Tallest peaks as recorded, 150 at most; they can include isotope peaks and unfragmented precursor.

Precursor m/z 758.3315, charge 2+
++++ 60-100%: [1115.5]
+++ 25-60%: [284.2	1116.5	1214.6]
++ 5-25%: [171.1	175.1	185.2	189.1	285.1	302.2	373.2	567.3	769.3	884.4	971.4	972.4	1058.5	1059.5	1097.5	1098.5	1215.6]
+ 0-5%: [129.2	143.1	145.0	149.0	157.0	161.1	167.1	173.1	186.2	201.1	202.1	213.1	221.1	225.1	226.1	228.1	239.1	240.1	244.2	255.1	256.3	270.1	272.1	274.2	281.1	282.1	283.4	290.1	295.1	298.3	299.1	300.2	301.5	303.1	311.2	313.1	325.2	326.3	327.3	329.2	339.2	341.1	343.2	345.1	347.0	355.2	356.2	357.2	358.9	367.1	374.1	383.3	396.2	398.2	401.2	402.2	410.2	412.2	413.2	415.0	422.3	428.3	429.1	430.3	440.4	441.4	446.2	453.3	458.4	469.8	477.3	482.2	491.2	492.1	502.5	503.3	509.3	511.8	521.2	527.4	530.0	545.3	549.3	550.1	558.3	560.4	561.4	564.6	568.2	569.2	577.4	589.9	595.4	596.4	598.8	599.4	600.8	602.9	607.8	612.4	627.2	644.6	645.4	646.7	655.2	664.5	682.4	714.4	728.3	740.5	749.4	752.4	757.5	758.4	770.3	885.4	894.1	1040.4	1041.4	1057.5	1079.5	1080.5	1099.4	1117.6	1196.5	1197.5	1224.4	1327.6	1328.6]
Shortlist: {"TSLVGSSDSDNYDR": 0.99}
PTMs: none
Elemental formula: C60H94N18O28
Error: -0.0 ppm
Matched intensity: 70%
Cleavages seen: 11 of 13
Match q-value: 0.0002
From protein: Probable pectate lyase C (Ccel_2243, B8I4T1)
Protein's organism: Ruminiclostridium cellulolyticum
Stretches of unproven order: T1-S2, Y12-D13
What each peak is: 161.1 a2+, 171.1 b2-H2O+, 175.1 y1+, 189.1 b2+, 284.2 b3-H2O+, 302.2 b3+, 373.2 a4+, 401.2 b4+, 402.2 b4+ 13C, 453.3 y3+, 567.3 y4+, 568.2 y4+ 13C, 607.8 y11++, 682.4 y5+, 749.4 p-H2O++, 769.3 y6+, 770.3 y6+ 13C, 884.4 y7+, 885.4 y7+ 13C, 971.4 y8+, 972.4 y8+ 13C, 1058.5 y9+, 1059.5 y9+ 13C, 1097.5 y10-H2O+, 1115.5 y10+, 1116.5 y10+ 13C, 1196.5 y11-H2O+, 1214.6 y11+, 1215.6 y11+ 13C, 1327.6 y12+, 1328.6 y12+ 13C

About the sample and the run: Sample conditions: organism: Ruminiclostridium cellulolyticum + Desulfovibrio vulgaris + Methanospirillum hungatei + Methanosaeta concilii; strain: H10 + Hildenborough + JF-1 + GP6; material: cells (quad-culture cell pellet); medium: modified VM medium with 10 g/L cellulose. The peptides result from digestion with trypsin. Note that the data were acquired on LTQ Orbitrap Elite with HCD fragmentation. Fragment tolerance: 0.5 m/z.